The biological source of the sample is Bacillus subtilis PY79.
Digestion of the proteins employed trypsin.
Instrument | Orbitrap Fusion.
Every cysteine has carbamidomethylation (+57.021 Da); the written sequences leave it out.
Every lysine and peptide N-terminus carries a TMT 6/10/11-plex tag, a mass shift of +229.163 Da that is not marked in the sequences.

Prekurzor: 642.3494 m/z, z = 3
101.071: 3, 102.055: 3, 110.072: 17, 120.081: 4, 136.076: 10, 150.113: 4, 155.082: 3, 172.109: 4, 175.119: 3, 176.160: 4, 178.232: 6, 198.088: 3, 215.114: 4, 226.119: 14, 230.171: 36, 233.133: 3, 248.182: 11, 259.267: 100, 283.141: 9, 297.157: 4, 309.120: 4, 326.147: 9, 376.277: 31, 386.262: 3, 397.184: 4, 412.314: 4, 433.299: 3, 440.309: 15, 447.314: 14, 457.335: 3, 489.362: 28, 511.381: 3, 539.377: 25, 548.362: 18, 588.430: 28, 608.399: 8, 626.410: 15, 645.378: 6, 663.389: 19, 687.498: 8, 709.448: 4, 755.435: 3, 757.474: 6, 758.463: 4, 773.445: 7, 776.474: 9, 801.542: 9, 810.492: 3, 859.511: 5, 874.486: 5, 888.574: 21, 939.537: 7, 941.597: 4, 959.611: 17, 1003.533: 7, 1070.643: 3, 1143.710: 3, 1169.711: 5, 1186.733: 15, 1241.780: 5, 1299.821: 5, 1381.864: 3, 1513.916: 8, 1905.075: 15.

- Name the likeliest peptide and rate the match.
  {"PLVSM(+15.99)TEM(+15.99)LNTAK": "90%"}

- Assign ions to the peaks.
  102.055  E immonium
230.171  cleaved tag
376.277  y1
412.314  a2
440.309  b2
447.314  y2
511.381  a3
539.377  b3
548.362  y3
608.399  b4-18
626.410  b4
645.378  y4-17
709.448  b5-64
755.435  b5-18
757.474  y5-18
758.463  y5-17
773.445  b5
810.492  b6-64
874.486  b6
939.537  b7-64
1003.533  b7

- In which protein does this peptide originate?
  Probable fructose-bisphosphate aldolase (fbaA, P13243), residues 2 to 14.

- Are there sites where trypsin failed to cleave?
  Count: 0.

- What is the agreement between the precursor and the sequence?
  The calculated m/z equals 642.3544; accordingly, the error equals -7.9 ppm.

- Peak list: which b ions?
  b2, b3, b4, b5, b6 and b7.